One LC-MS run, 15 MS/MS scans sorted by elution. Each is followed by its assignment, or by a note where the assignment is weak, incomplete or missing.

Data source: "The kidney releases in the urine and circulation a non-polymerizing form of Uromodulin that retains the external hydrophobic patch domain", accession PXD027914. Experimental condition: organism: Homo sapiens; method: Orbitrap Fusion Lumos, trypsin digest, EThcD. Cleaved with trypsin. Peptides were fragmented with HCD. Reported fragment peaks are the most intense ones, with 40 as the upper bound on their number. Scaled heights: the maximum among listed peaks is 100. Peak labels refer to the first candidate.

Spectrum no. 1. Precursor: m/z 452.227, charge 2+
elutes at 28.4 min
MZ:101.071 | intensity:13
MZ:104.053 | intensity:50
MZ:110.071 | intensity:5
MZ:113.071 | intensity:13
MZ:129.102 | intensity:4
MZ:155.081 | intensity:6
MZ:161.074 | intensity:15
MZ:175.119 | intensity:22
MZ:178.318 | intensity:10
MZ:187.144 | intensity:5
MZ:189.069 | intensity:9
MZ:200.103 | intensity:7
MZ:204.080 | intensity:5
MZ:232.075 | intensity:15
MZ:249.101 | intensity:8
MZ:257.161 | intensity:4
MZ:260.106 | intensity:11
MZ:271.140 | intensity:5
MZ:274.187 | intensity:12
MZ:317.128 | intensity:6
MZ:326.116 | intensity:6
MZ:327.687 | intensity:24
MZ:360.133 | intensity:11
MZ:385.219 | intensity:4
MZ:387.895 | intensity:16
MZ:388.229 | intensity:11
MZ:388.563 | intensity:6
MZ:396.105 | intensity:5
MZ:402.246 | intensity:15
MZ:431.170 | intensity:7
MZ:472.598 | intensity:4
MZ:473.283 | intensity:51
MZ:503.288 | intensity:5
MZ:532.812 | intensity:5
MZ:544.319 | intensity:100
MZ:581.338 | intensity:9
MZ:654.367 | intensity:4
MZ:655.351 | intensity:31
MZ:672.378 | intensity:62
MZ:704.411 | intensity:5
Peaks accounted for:
175.119: y1 +R
274.187: y2 +V
402.246: y3 +Q
473.283: y4 +A
544.319: y5 +A
672.378: y6 +Q
232.075: b2 +(+43.01)-GM
360.133: b3 +Q
431.170: b4 +A
257.161: y2-NH3
385.219: y3-NH3
655.351: y6-NH3
204.080: a2
200.103: int(QA)
260.106: int(MQ)
271.140: int(QAA)
101.071: Imm-Q
104.053: Imm-M
Putative peptide: (+43.01)-GMQAAQVR
Estimated confidence: 0.90
Calculated mass: 902.4392 Da
Order taken from the database: G1-M2

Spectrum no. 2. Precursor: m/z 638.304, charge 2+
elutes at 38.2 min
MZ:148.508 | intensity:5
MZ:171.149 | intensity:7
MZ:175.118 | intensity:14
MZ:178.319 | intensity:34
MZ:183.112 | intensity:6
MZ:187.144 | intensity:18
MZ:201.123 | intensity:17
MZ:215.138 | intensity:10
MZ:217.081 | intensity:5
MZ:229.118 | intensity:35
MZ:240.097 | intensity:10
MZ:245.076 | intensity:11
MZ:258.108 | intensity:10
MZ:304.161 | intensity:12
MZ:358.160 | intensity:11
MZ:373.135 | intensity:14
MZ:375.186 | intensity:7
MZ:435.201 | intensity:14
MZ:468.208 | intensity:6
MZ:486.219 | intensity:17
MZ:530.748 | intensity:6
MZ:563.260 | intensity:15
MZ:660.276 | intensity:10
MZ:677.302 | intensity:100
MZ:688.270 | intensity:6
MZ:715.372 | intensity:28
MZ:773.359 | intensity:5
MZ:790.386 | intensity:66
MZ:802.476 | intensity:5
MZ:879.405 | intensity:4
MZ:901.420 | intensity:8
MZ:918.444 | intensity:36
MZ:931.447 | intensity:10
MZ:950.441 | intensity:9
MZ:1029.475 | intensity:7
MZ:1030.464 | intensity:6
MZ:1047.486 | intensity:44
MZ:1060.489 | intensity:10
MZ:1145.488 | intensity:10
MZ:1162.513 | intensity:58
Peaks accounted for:
175.118: y1 +R
304.161: y2 +E
435.201: y3 +M
563.260: y4 +Q
677.302: y5 +N
790.386: y6 +I
918.444: y7 +Q
1047.486: y8 +E
1162.513: y9 +D
229.118: b2 +ID
358.160: b3 +E
486.219: b4 +Q
660.276: y5-NH3
773.359: y6-NH3
901.420: y7-NH3
1029.475: y8-H2O
1030.464: y8-NH3
1145.488: y9-NH3
468.208: b4-H2O
201.123: a2
217.081: int(DE-CO)
240.097: int(EQ-H2O)
245.076: int(DE)
258.108: int(EQ)
373.135: int(DEQ)
Putative peptide: IDEQINQMER
Estimated confidence: 0.99
Calculated mass: 1274.5925 Da
Order taken from the database: none

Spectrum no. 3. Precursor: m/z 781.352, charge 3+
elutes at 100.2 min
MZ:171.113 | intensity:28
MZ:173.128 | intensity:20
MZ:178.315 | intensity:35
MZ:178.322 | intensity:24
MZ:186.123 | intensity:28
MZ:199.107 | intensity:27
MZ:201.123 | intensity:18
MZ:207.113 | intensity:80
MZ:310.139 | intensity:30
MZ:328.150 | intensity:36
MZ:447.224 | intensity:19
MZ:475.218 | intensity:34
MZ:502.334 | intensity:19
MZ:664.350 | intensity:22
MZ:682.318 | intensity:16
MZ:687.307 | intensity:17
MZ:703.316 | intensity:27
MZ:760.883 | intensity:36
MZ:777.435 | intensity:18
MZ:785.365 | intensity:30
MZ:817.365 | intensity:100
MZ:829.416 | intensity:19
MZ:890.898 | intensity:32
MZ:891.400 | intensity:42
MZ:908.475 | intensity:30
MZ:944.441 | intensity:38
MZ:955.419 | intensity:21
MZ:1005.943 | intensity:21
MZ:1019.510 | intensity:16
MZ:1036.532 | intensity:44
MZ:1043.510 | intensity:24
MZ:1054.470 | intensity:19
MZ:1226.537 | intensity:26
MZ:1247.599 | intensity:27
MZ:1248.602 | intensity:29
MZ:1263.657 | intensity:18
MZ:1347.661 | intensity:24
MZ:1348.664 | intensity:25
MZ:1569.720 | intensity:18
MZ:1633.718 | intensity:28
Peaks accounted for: none
Putative peptide: no peptide assigned

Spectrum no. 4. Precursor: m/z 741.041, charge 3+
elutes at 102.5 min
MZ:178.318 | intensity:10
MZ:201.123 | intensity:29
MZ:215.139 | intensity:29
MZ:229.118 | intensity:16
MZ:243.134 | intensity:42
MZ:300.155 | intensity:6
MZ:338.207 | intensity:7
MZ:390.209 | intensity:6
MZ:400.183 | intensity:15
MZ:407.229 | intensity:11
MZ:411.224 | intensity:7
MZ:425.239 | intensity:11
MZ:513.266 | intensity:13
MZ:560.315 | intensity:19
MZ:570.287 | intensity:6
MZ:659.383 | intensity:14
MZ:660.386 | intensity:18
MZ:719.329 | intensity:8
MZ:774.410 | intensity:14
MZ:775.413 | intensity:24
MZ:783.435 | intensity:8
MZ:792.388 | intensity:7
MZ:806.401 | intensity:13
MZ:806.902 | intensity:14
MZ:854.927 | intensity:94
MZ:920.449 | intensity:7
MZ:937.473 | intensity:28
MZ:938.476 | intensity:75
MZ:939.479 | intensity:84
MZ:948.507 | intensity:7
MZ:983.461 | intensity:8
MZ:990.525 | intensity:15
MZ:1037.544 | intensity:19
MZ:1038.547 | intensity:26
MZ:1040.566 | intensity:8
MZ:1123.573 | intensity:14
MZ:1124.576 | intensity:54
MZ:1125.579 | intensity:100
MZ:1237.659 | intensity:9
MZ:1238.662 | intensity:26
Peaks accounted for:
990.525: y9
806.401: y14^2+
854.927: y15^2+ +P
229.118: b2 +DL
400.183: b4 +GN
513.266: b5 +L
201.123: a2
719.329: int(PPNIC(+57.02)H)
806.902: y14^2+ iso1
Putative peptide: DLGNLPPNIC(+57.02)HPSFLAEQAK
Estimated confidence: 0.75
Competing matches: DLGNLPPNIC(+57.02)HPTFLGEQAK (prob. 0.10)
The fragments do not clearly separate these candidates.

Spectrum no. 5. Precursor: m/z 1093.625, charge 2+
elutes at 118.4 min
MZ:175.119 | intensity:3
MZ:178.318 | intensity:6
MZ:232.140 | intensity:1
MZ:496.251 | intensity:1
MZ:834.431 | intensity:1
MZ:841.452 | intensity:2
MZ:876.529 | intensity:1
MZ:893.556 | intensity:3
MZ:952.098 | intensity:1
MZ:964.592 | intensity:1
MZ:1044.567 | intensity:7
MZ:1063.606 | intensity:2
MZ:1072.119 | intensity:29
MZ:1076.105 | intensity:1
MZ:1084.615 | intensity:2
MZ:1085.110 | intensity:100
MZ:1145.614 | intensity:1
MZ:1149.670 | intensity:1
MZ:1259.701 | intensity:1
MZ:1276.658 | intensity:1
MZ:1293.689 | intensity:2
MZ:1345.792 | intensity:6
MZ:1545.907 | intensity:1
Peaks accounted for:
175.119: y1 +R
893.556: y9
964.592: y10 +A
1149.670: y12 +AN
1345.792: y14 +PV
1545.907: y16 +SL
841.452: b7
1293.689: b12
876.529: y9-NH3
496.251: b4-NH3
1276.658: b12-NH3
1084.615: p-H2O^2+
1085.110: p-NH3^2+
Putative peptide: (+43.01)-RELAQSLPVANAPGPGVIVVR
Estimated confidence: 0.40

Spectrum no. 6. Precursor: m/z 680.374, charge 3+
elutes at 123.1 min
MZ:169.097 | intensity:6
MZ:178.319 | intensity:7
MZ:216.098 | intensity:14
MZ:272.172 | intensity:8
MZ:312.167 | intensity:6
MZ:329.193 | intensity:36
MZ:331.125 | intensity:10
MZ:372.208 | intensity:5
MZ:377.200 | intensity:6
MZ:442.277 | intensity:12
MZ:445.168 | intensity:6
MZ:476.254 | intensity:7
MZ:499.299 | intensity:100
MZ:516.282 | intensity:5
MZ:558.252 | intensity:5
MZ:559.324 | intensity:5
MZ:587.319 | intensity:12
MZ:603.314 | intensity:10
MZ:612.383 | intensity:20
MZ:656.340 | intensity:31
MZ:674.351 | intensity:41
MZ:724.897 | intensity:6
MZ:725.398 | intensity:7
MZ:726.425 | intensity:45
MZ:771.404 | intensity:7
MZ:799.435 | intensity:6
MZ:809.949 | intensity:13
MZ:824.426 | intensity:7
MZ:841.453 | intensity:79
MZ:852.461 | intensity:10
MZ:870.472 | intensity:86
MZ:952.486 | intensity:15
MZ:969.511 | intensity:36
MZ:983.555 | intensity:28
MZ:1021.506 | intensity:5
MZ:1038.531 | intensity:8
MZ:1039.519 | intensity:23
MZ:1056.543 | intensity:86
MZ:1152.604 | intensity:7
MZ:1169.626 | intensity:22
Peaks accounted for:
272.172: y2 +PR
329.193: y3 +G
442.277: y4 +L
499.299: y5 +G
612.383: y6 +I
726.425: y7 +N
841.453: y8 +D
969.511: y9 +Q
1056.543: y10 +S
1169.626: y11 +I
169.097: b2 +AP
587.319: b6
674.351: b7 +S
771.404: b8 +P
870.472: b9 +V
983.555: b10 +I
312.167: y3-NH3
824.426: y8-NH3
952.486: y9-NH3
476.254: y9-H2O^2+
1038.531: y10-H2O
1039.519: y10-NH3
1152.604: y11-NH3
656.340: b7-H2O
852.461: b9-H2O
559.324: a6
216.098: int(SQ)
331.125: int(SQD)
445.168: int(SQDN)
516.282: int(PLTGF)
603.314: int(PLTGFS)
Putative peptide: APLTGFSPVISQDNIGLGPR
Estimated confidence: 0.90
Calculated mass: 2038.0847 Da
Order taken from the database: A1-P2, L3-F6, P19-R20

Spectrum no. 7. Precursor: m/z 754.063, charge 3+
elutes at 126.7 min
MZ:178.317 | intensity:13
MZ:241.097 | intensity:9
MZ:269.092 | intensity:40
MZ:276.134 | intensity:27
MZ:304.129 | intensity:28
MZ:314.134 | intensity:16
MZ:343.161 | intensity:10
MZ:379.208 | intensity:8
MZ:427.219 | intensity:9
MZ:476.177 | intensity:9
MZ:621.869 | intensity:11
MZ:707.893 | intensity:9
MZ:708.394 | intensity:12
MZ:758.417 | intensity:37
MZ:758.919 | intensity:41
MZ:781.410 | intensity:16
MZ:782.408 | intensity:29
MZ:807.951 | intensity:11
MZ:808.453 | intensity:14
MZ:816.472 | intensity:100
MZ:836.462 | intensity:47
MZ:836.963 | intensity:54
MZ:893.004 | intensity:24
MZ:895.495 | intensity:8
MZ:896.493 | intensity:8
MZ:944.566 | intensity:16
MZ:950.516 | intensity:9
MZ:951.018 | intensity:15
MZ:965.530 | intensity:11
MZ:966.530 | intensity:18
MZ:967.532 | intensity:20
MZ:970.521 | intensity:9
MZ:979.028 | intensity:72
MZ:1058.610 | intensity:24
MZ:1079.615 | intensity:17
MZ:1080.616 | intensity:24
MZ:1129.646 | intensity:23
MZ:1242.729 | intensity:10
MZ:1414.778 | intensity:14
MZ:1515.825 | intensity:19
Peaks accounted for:
379.208: y3 +FGR
816.472: y7
944.566: y8 +K
1058.610: y9 +N
1129.646: y10 +A
1242.729: y11 +L
621.869: y11^2+
1414.778: y13 +GD
707.893: y13^2+
1515.825: y14 +T
758.417: y14^2+
807.951: y15^2+ +V
836.462: y16^2+ +G
893.004: y17^2+ +L
950.516: y18^2+ +D
979.028: y19^2+ +G
304.129: b2 +TW(+15.99)
476.177: b4 +GD
970.521: y19-NH3^2+
276.134: a2
343.161: int(GDLG)
708.394: y13^2+ iso1
758.919: y14^2+ iso1
808.453: y15^2+ iso1
836.963: y16^2+ iso1
951.018: y18^2+ iso1
Putative peptide: TW(+15.99)GDLGVTGDLANKPVQLFGR
Estimated confidence: 0.75

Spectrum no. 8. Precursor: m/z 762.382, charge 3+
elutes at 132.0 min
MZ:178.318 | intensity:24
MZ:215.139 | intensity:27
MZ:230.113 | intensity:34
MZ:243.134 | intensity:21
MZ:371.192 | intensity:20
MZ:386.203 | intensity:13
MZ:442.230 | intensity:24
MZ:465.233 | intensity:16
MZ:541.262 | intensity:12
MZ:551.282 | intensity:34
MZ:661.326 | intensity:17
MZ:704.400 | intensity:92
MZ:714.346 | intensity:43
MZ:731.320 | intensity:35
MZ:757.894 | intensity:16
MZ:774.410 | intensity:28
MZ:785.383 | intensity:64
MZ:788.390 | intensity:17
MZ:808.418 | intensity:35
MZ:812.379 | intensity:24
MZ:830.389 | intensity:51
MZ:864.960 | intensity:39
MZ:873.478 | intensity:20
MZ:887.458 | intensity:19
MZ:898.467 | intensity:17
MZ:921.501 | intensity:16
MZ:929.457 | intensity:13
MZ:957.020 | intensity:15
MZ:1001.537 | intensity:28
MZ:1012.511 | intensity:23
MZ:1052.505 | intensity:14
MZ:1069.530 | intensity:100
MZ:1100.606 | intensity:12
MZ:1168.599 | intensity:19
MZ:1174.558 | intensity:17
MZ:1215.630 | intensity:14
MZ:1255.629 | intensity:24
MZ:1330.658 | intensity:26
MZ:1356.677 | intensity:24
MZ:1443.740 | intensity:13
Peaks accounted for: none
Putative peptide: unassigned

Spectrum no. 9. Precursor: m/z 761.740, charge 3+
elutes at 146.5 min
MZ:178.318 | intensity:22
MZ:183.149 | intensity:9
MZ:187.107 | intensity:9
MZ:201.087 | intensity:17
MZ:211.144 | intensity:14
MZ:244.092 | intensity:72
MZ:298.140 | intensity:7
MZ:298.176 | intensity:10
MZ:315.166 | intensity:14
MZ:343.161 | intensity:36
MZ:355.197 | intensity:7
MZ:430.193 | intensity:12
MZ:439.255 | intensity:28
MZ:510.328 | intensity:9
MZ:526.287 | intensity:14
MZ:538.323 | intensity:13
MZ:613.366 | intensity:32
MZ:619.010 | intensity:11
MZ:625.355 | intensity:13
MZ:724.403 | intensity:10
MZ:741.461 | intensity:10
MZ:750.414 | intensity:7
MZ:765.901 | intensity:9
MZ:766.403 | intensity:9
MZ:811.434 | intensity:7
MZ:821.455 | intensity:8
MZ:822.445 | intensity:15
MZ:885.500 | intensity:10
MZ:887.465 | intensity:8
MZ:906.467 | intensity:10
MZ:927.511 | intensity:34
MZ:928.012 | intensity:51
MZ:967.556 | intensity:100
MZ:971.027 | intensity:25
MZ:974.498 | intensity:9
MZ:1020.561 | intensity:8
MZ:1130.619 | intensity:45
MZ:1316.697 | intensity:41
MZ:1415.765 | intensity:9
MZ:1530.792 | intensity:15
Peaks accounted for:
613.366: y6
741.461: y7 +K
967.556: y9 +PE
1130.619: y10 +Y
1316.697: y11 +W
1415.765: y12 +V
1530.792: y13 +D
765.901: y13^2+
822.445: y14^2+ +L
927.511: y16^2+ +PL
971.027: y17^2+ +S
1020.561: y18^2+ +V
244.092: b2 +(+43.01)-AE
343.161: b3 +V
430.193: b4 +S
315.166: a3
183.149: int(PL-CO)
187.107: int(VS)
211.144: int(PL)
298.176: int(SPL)
355.197: int(PEK)
439.255: int(PLLD)
538.323: int(PLLDV)
724.403: int(PLLDVW)
766.403: y13^2+ iso1
928.012: y16^2+ iso1
Putative peptide: (+43.01)-AEVSPLLDVWYPEKPINAAK
Estimated confidence: 0.85
Calculated mass: 2282.1947 Da
Order taken from the database: A1-E2, P5-L6, P12-E13, P15-K20

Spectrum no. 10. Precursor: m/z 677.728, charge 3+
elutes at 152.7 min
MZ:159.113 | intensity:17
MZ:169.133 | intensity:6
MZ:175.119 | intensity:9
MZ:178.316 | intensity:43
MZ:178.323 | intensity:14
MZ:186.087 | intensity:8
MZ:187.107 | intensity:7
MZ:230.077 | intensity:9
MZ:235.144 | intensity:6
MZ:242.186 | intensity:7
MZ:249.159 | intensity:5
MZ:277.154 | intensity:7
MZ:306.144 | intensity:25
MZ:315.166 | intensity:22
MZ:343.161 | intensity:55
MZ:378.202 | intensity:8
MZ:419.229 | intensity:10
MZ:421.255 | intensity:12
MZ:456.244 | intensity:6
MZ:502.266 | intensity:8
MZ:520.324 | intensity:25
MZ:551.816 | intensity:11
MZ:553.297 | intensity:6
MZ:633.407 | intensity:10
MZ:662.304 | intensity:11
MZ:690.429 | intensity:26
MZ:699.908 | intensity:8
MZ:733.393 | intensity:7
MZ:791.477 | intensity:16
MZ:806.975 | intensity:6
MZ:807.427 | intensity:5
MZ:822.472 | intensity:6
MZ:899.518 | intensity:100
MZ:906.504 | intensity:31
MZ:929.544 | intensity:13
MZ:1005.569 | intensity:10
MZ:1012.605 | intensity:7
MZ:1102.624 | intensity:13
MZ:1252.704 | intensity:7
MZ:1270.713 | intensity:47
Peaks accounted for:
175.119: y1 +R
421.255: y3 +FV
520.324: y4 +V
633.407: y5 +I
690.429: y6 +G
791.477: y7 +T
906.504: y8 +D
1005.569: y9 +V
1102.624: y10 +P
551.816: y10^2+
1270.713: y12 +PA
699.908: y13^2+ +K
806.975: y15^2+ +TL
306.144: b2 +(+43.01)-VY
419.229: b3 +L
929.544: b8
1252.704: y12-H2O
502.266: b4-H2O
242.186: int(LK)
249.159: int(YL-CO)
277.154: int(YL)
378.202: int(YLT)
Putative peptide: (+43.01)-VYLTLKPAPVDTGIVFVR
Estimated confidence: 0.85
Calculated mass: 2030.1564 Da
Order taken from the database: V1-Y2, T4-L5, P7-A8, F16-V17

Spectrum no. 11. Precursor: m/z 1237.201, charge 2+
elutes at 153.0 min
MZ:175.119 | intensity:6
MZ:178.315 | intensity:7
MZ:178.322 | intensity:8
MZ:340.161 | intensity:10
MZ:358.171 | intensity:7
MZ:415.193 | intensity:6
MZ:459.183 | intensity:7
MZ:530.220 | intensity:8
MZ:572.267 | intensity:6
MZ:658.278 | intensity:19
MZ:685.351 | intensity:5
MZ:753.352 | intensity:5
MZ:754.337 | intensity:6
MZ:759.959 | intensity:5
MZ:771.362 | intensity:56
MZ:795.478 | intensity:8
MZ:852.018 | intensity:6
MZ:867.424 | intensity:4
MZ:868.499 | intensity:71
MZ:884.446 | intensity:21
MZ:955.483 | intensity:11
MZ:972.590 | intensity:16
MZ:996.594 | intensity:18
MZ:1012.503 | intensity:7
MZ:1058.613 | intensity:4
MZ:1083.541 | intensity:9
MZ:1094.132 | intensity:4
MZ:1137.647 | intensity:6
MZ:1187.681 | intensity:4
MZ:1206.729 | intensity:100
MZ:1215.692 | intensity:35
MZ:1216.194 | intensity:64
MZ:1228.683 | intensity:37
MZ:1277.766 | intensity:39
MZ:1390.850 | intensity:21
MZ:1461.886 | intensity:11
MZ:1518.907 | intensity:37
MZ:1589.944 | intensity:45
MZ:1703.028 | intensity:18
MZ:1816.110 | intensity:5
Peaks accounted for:
175.119: y1 +R
868.499: y8
996.594: y9 +K
1206.729: y11 +PI
1277.766: y12 +A
1390.850: y13 +L
1461.886: y14 +A
1518.907: y15 +G
759.959: y15^2+
1589.944: y16 +A
795.478: y16^2+
1703.028: y17 +I
852.018: y17^2+
1816.110: y18 +L
972.590: y19^2+ +Q
1058.613: y21^2+ +GD
1094.132: y22^2+ +A
1137.647: y23^2+ +S
358.171: b4
415.193: b5 +G
530.220: b6 +D
658.278: b7 +Q
771.362: b8 +L
884.446: b9 +I
955.483: b10 +A
1012.503: b11 +G
1083.541: b12 +A
340.161: b4-H2O
753.352: b8-H2O
754.337: b8-NH3
867.424: b9-NH3
1228.683: p-NH3^2+
Putative peptide: (+43.01)-GVSAGDQLIAGALAPIKPGNALQLR
Estimated confidence: 0.60

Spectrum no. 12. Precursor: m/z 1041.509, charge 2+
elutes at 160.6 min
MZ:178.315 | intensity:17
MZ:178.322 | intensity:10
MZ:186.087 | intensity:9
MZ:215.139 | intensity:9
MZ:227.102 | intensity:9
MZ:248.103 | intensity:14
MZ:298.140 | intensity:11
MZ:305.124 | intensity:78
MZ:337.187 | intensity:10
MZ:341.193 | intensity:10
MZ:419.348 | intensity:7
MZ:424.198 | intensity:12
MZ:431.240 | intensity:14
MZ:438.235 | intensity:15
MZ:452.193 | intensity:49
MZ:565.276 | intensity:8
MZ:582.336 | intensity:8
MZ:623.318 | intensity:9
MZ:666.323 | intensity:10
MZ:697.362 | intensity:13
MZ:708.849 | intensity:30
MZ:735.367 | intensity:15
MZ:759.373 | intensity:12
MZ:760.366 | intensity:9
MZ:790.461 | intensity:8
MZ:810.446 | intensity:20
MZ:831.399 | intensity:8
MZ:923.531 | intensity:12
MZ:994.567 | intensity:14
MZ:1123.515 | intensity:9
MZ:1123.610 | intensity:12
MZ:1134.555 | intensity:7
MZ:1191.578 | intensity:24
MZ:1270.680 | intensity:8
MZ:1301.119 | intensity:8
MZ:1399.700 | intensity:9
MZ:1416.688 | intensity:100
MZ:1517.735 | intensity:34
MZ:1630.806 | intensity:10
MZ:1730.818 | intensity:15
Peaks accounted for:
431.240: y3 +HFK
790.461: y6 +LFV
1134.555: y10
1191.578: y11 +G
1416.688: y13 +PQ
708.849: y13^2+
1517.735: y14 +T
759.373: y14^2+
248.103: b2 +(+43.01)-GF
305.124: b3 +G
452.193: b4 +F
565.276: b5 +I
666.323: b6 +T
424.198: a4
186.087: int(QG)
215.139: int(IT)
Putative peptide: (+43.01)-GFGFITPQGGGDDLFVHFK
Estimated confidence: 0.90
Calculated mass: 2081.0007 Da
Order taken from the database: G1-F2, P7-Q8, G10-D13, L14-V16, H17-K19

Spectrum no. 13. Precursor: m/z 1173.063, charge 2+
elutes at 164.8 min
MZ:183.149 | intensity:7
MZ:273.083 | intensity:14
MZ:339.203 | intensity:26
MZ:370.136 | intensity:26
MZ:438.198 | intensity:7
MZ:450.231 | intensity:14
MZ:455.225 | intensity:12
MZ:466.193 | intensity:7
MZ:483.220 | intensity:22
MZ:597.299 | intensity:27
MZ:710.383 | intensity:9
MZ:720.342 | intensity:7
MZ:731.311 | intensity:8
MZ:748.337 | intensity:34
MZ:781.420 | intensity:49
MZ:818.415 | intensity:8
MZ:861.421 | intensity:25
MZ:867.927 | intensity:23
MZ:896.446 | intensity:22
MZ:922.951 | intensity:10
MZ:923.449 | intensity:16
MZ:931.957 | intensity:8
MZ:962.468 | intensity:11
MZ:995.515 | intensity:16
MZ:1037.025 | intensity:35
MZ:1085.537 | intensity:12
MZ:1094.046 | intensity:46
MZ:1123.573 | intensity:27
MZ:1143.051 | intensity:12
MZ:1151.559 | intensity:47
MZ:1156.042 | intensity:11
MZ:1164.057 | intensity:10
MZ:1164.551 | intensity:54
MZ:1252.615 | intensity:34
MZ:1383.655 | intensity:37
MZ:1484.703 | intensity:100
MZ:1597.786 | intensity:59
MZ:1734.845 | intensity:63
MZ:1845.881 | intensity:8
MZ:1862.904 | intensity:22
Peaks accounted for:
450.231: y4
597.299: y5 +F
710.383: y6 +I
781.420: y7 +A
896.446: y8 +D
995.515: y9 +V
1123.573: y10 +Q
1252.615: y11 +E
1383.655: y12 +M
1484.703: y13 +T
1597.786: y14 +L
1734.845: y15 +H
867.927: y15^2+
1862.904: y16 +Q
931.957: y16^2+
1037.025: y18^2+ +PI
1094.046: y19^2+ +N
273.083: b2 +(+43.01)-DN
370.136: b3 +P
483.220: b4 +I
748.337: b6 +QH
861.421: b7 +L
962.468: b8 +T
1845.881: y16-NH3
922.951: y16-H2O^2+
923.449: y16-NH3^2+
1085.537: y19-NH3^2+
466.193: b4-NH3
731.311: b6-NH3
455.225: a4
720.342: a6
1164.057: p-H2O^2+
1164.551: p-NH3^2+
339.203: int(PIQ)
Putative peptide: (+43.01)-DNPIQHLTMEQVDAIFSSTR
Estimated confidence: 0.85
Calculated mass: 2344.1118 Da
Order taken from the database: S17-R20

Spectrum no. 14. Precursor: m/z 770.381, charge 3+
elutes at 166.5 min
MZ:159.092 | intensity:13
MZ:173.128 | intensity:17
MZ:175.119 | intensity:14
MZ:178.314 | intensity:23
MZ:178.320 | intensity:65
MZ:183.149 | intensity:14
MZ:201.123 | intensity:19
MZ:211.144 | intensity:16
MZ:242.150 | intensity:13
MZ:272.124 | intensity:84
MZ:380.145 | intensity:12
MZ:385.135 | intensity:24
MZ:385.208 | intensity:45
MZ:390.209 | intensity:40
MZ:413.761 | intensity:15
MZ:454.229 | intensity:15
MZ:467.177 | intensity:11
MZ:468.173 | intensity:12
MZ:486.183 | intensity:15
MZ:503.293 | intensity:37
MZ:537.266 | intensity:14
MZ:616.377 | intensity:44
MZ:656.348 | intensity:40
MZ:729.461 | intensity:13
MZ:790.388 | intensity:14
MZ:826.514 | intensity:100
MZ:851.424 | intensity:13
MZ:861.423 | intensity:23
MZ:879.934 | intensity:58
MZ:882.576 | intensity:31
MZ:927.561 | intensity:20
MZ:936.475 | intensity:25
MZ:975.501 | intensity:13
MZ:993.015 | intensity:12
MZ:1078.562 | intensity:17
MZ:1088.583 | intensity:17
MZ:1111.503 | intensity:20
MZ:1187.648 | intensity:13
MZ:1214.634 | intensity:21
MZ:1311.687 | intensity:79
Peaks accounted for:
175.119: y1 +R
390.209: y4 +GSA
503.293: y5 +I
616.377: y6 +I
729.461: y7 +I
826.514: y8 +P
413.761: y8^2+
927.561: y9 +T
1214.634: y12 +GDD
1311.687: y13 +P
656.348: y13^2+
272.124: b2 +(+43.01)-DL
385.208: b3 +L
454.229: b4-H2O
173.128: int(LS-CO)
183.149: int(PI-CO)
201.123: int(LS)
211.144: int(PI)
380.145: int(TYD)
385.135: int(PGDD)
467.177: int(STYD)
486.183: int(PGDDT)
Putative peptide: (+43.01)-DLLSTYDFPGDDTPIIIGSAR
Estimated confidence: 0.85
Calculated mass: 2308.1223 Da
Order taken from the database: D1-L2, S4-F8, G10-D12, G18-A20

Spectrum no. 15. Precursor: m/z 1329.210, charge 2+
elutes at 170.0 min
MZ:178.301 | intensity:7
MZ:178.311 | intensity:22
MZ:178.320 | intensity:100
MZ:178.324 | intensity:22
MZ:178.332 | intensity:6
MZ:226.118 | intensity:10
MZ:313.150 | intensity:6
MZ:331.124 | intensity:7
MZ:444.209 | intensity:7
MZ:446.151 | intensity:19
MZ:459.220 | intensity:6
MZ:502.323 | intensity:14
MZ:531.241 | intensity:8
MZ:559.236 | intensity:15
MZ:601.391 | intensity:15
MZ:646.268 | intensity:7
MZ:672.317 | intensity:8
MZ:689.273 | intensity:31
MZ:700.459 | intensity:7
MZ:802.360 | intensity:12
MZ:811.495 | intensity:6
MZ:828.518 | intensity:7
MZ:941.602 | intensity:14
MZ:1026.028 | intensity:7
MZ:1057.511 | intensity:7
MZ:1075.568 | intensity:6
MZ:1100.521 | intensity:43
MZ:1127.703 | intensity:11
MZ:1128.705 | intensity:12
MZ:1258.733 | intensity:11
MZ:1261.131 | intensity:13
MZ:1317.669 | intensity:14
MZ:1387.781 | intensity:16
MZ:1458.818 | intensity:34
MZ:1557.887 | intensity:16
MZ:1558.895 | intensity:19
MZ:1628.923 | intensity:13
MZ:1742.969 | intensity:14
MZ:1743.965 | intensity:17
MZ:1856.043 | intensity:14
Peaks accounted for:
502.323: y4
601.391: y5 +V
700.459: y6 +V
828.518: y7 +Q
941.602: y8 +L
1127.703: y10 +SV
1258.733: y11 +M
1387.781: y12 +E
1458.818: y13 +A
1557.887: y14 +V
1628.923: y15 +A
1742.969: y16 +N
1856.043: y17 +L
459.220: b4
689.273: b6 +DD
802.360: b7 +I
1100.521: b10 +LNA
811.495: y7-NH3
226.118: b2-H2O
313.150: b3-H2O
331.124: int(SQD)
444.209: int(ISQD)
446.151: int(SQDD)
1128.705: y10 iso1
1558.895: y14 iso1
1743.965: y16 iso1
Putative peptide: (+43.01)-SISQDDILNAVAEMSVLQVVELIK
Estimated confidence: 0.90
Calculated mass: 2656.3993 Da
Order taken from the database: S1-Q4, S15-V16, E21-K24